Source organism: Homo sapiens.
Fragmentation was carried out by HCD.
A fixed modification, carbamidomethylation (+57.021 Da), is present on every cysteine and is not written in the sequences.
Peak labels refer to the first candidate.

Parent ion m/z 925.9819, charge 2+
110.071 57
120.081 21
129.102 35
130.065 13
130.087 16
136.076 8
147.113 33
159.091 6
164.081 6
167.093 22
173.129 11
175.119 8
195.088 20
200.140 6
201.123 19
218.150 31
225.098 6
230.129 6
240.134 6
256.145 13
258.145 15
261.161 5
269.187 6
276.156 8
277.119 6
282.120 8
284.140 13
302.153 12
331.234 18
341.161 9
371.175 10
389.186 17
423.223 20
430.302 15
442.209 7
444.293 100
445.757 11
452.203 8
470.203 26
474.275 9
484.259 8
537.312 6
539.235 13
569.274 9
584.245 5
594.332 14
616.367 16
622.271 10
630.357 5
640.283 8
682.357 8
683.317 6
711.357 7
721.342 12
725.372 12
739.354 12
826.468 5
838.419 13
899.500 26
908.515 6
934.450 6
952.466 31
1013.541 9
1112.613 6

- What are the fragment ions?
  y1 (147.113); y2 (218.150); y3 (331.234); y4 (430.302); y6 (616.367); y8 (899.500); y9 (1013.541); y10 (1112.613); b4 (452.203); b5 (539.235); b6 (640.283); b7 (739.354); b8 (838.419); b9 (952.466); y1-H2O (129.102); y1-NH3 (130.087); y2-H2O (200.140); y2-NH3 (201.123); b6-H2O (622.271); b7-H2O (721.342); b9-H2O (934.450); a2 (230.129); a7 (711.357); int GH-CO (167.093); int GH (195.088); int HS (225.098); int PW-CO (256.145); int GHS (282.120); int PW (284.140); int PWG (341.161); int PWGE (470.203); int PWGEV (569.274); int PWGEVL (682.357); immonium H (110.071); immonium W (159.091)

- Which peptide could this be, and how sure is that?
  AWGHSTVVNPWGEVLAK (0.99)

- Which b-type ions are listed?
  b4, b5, b6, b7, b8 and b9.

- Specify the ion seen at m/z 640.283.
  m/z 640.283 is identified as b6, representing the first 6 residues (AWGHST), charge 1+.